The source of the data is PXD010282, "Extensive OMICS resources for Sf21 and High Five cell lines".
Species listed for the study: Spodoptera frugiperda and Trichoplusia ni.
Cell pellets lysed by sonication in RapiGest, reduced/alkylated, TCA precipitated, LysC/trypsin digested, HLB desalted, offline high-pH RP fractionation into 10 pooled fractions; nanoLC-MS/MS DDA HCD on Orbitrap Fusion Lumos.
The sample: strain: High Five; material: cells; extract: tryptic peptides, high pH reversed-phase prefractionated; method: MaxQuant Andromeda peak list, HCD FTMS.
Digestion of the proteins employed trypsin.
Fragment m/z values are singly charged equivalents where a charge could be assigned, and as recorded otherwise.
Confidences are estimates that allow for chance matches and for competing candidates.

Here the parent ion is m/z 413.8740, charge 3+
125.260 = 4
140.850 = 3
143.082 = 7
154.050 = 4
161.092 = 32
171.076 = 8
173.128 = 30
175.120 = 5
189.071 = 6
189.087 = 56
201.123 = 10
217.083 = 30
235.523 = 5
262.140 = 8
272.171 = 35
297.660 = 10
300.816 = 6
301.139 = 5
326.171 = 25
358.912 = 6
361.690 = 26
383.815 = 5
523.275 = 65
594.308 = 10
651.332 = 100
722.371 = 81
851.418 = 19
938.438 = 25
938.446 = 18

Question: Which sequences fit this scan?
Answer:
1) TSLSEAGAGGHPR, probability 99%

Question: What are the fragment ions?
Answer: a2+ = 161.092, b2-H2O+ = 171.076, int SL-CO = 173.128, y1+ = 175.120, b2+ = 189.087, int SL = 201.123, int SE = 217.083, y5++ = 262.140, y2+ = 272.171, y6++ = 297.660, y7++ = 326.171, y8++ = 361.690, y5+ = 523.275, y6+ = 594.308, y7+ = 651.332, y8+ = 722.371, y9+ = 851.418, y10+ = 938.446

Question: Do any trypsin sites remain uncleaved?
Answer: Zero missed sites.

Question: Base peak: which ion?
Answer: For m/z 651.332, the assignment is y7+: the last 7 residues (GAGGHPR), charge 1+.

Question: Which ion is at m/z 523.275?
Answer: m/z 523.275 is identified as y5+, representing the last 5 residues (GGHPR), charge 1+.

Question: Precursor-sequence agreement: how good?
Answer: Since the calculated m/z is 413.8741, the error works out to -0.2 ppm.